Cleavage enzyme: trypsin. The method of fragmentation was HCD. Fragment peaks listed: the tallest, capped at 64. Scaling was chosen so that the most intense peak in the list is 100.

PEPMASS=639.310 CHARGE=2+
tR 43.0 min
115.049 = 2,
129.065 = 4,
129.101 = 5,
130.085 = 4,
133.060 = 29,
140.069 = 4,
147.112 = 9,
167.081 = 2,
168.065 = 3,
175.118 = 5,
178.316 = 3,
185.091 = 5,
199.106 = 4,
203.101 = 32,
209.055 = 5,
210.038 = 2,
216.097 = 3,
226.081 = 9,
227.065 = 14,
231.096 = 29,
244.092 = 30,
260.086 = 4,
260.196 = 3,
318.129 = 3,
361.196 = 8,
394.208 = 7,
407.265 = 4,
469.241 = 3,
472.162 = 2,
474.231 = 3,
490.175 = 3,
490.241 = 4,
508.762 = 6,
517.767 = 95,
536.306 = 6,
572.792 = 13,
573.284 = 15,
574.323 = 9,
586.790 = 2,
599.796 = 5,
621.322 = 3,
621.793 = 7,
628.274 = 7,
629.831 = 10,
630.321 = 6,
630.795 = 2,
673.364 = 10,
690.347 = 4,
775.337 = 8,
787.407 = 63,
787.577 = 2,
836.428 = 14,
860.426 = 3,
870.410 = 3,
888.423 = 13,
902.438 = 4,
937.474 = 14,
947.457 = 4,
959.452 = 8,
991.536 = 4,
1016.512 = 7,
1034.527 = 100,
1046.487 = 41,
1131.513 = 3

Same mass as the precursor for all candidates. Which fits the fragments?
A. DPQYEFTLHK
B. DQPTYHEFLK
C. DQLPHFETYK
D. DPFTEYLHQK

B, i.e. DQPTYHEFLK.

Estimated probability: 0.99
Interpreted peaks:
129.101,y1-H2O
130.085,y1-NH3
147.112,y1
199.106,int. PT
216.097,a2
226.081,b2-H2O
227.065,b2-NH3
244.092,b2
260.196,y2
407.265,y3
469.241,y7++
508.762,y8-H2O++
517.767,y8++
536.306,y4
572.792,y9-H2O++
573.284,y9-NH3++
628.274,int. PTYHE
630.795,parent-NH3++
673.364,y5
775.337,int. PTYHEF
836.428,y6
937.474,y7
1016.512,y8-H2O
1034.527,y8
1131.513,b9
Probably co-isolated: TESGDPSIEWR, 2+, precursor 638.79. Ions: y1 175.118, b2 231.096, b3 318.129, y2 361.196, b5 490.175, y3 490.241, y6 787.407, y7 902.438, y8 959.452, y9 1046.487